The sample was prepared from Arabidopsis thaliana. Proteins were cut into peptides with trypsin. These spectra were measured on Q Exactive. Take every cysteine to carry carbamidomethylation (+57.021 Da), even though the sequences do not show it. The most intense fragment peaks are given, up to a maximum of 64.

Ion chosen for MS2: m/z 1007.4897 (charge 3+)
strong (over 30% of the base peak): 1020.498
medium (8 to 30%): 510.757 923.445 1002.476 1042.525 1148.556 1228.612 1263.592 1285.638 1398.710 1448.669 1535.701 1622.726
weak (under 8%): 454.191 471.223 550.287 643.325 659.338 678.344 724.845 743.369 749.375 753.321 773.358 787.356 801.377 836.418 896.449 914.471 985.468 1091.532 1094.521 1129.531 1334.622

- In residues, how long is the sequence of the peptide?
  Its length is 33 residues.

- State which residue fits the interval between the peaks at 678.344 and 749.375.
  Difference 71.031, in line with alanine (A) (residue mass 71.037).

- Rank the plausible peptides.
  AADNVSDKLQSVGISSGGADGAPSSAQTGGTSK
ID confidence: almost certain

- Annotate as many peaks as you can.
  b5-NH3 (454.191) | b5 (471.223) | y11²⁺ (510.757) | y6 (550.287) | b13²⁺ (643.325) | y7 (678.344) | y17²⁺ (724.845) | b15²⁺ (743.369) | y8 (749.375) | b8 (801.377) | y9 (836.418) | b9-H2O (896.449) | b9 (914.471) | y10 (923.445) | y11-H2O (1002.476) | y11 (1020.498) | b10 (1042.525) | y12 (1091.532) | b11 (1129.531) | y13 (1148.556) | b12 (1228.612) | y14 (1263.592) | b13 (1285.638) | y15 (1334.622) | b14 (1398.710) | y17 (1448.669) | y18 (1535.701) | y19 (1622.726)

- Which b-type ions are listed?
  b5, b8, b9, b10, b11, b12, b13, b14 and b15.

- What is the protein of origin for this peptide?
  (thale cress) hypothetical protein (AT9943_LOCUS18928, A0A7G2F7P3), residues 229 to 261 (other genes whose proteins hold it: 1).

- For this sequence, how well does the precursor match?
  Since the calculated m/z is 1007.4850, the error works out to +4.7 ppm.

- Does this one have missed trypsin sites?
  Yes, 1: after K8.